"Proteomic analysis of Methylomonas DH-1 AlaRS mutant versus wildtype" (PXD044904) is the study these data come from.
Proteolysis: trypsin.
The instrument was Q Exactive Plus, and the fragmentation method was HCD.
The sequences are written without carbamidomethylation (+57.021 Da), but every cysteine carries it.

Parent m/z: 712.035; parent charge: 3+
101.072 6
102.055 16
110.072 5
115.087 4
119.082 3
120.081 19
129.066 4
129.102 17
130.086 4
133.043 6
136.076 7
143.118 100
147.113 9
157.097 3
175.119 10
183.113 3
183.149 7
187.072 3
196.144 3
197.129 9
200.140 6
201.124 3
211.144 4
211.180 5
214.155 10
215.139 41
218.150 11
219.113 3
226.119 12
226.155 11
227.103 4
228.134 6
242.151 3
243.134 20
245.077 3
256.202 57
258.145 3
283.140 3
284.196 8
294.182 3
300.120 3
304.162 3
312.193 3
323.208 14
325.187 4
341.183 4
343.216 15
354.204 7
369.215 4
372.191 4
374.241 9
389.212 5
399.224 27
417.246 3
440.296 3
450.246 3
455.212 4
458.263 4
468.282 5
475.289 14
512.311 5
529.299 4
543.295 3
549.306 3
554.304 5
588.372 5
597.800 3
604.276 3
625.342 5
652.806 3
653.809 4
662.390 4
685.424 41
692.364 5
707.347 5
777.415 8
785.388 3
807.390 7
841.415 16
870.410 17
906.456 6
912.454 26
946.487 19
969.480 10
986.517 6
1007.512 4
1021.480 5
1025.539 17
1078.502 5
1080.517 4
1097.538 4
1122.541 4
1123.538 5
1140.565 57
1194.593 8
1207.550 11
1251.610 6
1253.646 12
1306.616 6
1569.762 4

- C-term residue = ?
  Lysine [K].

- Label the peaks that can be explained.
  147.113 is y1 +K, 218.150 is y2 +A, 374.241 is y4 +GV, 475.289 is y5 +T, 588.372 is y6 +L, 685.424 is y7 +P, 343.216 is y7++, 986.517 is y10 +N[Deamidated]GE, 1569.762 is y15, 785.388 is y15++, 946.487 is y18++ +PPK, 243.134 is b2 +LE, 662.390 is b6, 129.102 is y1-H2O, 130.086 is y1-NH3, 200.140 is y2-H2O, 201.124 is y2-NH3, 458.263 is y5-NH3, 399.224 is y8-NH3++, 969.480 is y10-NH3, 1097.538 is y11-H2O, 215.139 is a2, 312.193 is a3, 228.134 is internal GVA, 258.145 is internal TGV, 323.208 is internal PPK, 369.215 is internal PLTG, 455.212 is internal PELD, 468.282 is internal KPEL, 549.306 is internal PPKPE, 102.055 is E immonium

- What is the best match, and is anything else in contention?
  LEPPKPELDEN[Deamidated]GEPLTGVAK
Conf.: strong, 95%
Alternative assignments: -

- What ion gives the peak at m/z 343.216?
  Ion: y7++. m/z: 343.216. Corresponds to the last 7 residues (PLTGVAK), charge 2+.

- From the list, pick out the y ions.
  y1, y2, y4, y5, y6, y7, y10, y15 and y18.